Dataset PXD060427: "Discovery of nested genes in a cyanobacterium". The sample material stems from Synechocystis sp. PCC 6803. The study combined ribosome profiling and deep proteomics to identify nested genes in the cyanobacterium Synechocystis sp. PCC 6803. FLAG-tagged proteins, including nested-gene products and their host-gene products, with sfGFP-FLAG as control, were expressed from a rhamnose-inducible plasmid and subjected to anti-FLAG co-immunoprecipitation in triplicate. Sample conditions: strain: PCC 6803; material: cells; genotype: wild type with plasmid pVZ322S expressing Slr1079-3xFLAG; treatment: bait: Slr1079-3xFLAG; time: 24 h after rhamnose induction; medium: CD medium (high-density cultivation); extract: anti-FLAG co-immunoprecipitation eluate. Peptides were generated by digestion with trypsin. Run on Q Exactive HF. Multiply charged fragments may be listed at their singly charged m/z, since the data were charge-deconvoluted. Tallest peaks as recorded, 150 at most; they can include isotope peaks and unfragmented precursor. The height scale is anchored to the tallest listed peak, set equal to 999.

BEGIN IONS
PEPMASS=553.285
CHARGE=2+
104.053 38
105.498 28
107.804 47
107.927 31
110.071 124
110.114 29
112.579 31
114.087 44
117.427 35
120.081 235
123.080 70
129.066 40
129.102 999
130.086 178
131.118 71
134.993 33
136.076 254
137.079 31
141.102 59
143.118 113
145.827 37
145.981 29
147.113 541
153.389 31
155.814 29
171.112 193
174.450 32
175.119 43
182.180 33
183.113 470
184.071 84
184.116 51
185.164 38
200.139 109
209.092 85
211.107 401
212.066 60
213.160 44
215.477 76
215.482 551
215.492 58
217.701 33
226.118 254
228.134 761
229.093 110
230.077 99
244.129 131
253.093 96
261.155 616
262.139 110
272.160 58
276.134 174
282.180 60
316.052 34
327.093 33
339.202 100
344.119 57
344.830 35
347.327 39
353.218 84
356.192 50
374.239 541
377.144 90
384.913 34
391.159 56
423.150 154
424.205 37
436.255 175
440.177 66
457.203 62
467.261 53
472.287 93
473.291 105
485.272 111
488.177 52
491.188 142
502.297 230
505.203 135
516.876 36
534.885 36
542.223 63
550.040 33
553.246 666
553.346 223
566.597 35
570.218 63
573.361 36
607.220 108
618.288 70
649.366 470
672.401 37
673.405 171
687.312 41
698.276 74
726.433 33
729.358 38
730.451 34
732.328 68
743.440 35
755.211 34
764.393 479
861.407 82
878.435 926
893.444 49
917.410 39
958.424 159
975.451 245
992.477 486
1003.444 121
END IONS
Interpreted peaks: y1 +K at 147.113, y2 +N at 261.155, y3 +L at 374.239, y4 +Q at 502.297, y5 +F at 649.366, y6 +D at 764.393, y7 +N at 878.435, y8 +N at 992.477, b2 +LN at 228.134, b4 +ND at 457.203, b6 +FQ at 732.328, y1-H2O at 129.102, y1-NH3 at 130.086, y2-NH3 at 244.129, y4-NH3 at 485.272, y7-NH3 at 861.407, y8-NH3 at 975.451, b2-NH3 at 211.107, b4-NH3 at 440.177, a2 at 200.139, int(NN) at 229.093, int(ND) at 230.077, int(FQ) at 276.134, int(NND) at 344.119, int(QLN) at 356.192, int(NDF) at 377.144, int(DFQ) at 391.159, int(NNDF) at 491.188, int(NDFQ) at 505.203, immonium F at 120.081
First choice: LNNDFQLNK 0.99
Chemical formula: C48H76N14O16
Bond coverage: 8 of 8
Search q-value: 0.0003
Protein: Slr2018 protein (slr2018, P73238)
Location: 675-683
Neutral mass: 1104.555 Da
Order not shown by the fragments: none